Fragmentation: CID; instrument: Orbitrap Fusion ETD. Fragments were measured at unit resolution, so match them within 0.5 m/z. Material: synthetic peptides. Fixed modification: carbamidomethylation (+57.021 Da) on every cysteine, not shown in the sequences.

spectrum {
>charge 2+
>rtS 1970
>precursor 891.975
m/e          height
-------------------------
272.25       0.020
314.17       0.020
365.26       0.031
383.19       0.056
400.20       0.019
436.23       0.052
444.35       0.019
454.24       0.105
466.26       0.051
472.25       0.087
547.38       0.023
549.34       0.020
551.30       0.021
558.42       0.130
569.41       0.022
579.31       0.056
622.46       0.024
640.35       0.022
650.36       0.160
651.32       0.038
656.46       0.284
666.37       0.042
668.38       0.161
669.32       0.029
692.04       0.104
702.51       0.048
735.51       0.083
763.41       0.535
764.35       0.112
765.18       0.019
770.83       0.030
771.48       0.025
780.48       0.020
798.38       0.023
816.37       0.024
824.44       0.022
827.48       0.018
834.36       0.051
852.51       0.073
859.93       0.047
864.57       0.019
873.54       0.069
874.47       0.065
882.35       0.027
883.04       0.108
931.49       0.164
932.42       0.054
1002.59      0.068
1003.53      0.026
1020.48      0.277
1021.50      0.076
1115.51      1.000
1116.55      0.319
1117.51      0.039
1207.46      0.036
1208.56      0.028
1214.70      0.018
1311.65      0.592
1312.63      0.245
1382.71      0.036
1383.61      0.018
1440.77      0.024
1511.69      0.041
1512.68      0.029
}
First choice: ELASAPVPSPAPPPEAPR
Certainty: confident, 99%
Mods: none | Chemical formula: C80H127N21O25 | Calculated monoisotopic mass: 1781.9312 Da | Bonds covered: 10 of 17 | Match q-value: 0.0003 | Neutral mass: 1781.935 Da | Specificity: one end was not made by the enzyme
Peak assignments: y2 = 272.25; b3 = 314.17; b4-H2O = 383.19; b5-H2O or y4-H2O = 454.24; y9++ = 466.26; y4 or b5 = 472.25; y11++ = 558.42; a7 = 640.35; b7-H2O = 650.36; y13++ = 656.46; y6 = 666.37; b7 = 668.38; b7 iso1 = 669.32; y14++ = 692.04; y15++ = 735.51; y7 = 763.41; y7 iso1 = 764.35; y16++ = 770.83; y8-H2O = 816.37; a9 = 824.44; b9 = 852.51; precursor-H2O++ = 883.04; y9 = 931.49; y9 iso1 = 932.42; b11-H2O = 1002.59; b11 = 1020.48; b11 iso1 = 1021.50; y11 = 1115.51; y11 iso1 = 1116.55; y13 or b14 = 1311.65; y14 = 1382.71; y14 iso1 = 1383.61; b15 = 1440.77; b16 = 1511.69; b16 iso1 = 1512.68